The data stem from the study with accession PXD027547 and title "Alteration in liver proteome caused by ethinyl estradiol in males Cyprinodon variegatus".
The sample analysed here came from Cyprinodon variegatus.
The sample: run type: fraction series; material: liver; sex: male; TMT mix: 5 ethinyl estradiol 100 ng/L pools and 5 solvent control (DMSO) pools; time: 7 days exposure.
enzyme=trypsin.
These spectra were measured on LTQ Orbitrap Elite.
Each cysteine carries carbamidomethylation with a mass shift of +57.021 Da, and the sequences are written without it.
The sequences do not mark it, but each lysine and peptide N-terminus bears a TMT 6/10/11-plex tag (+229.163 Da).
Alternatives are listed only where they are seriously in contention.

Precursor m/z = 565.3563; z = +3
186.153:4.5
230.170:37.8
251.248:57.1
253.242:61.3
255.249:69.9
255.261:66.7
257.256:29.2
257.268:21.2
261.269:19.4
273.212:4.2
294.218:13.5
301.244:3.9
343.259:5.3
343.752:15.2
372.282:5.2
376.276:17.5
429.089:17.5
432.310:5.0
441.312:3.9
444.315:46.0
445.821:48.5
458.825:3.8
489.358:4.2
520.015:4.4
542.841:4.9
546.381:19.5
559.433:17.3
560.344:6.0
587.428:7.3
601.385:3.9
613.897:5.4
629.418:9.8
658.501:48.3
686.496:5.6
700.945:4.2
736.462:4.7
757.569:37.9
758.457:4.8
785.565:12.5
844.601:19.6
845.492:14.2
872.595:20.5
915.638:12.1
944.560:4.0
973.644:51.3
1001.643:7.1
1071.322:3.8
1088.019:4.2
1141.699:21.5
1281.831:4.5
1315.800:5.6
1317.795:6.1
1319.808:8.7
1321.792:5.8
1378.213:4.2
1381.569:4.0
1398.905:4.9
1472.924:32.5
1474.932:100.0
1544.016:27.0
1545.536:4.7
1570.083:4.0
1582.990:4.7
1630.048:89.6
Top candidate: KVVSEM(ox)GIK
Posterior probability: 0.99
Mods: oxidation on M6; Molecular formula: C67[13C]12H139N14[15N]3O20S; Matched intensity: 32%; Cleavages seen: 8 of 8; Source protein: Medium-chain acyl-CoA ligase ACSF2, mitochondrial (A0A3Q2E2I4); Location: 389-397; Protein's organism: Cyprinodon variegatus; Neutral mass: 1693.047 Da; Stretches of unproven order: none
Interpreted peaks:
mz,ion
973.644,a5
658.501,a2
757.569,a3
230.170,tag ion
1141.699,b7-CH4SO
872.595,b4
844.601,a4
546.381,y3
376.276,y1
559.433,a1
343.752,b2^2+
845.492,y6-CH4SO
294.218,b1^2+
785.565,b3
629.418,y4-CH4SO
587.428,b1
1001.643,b5
686.496,b2
758.457,y5-CH4SO
489.358,y2
944.560,y7-CH4SO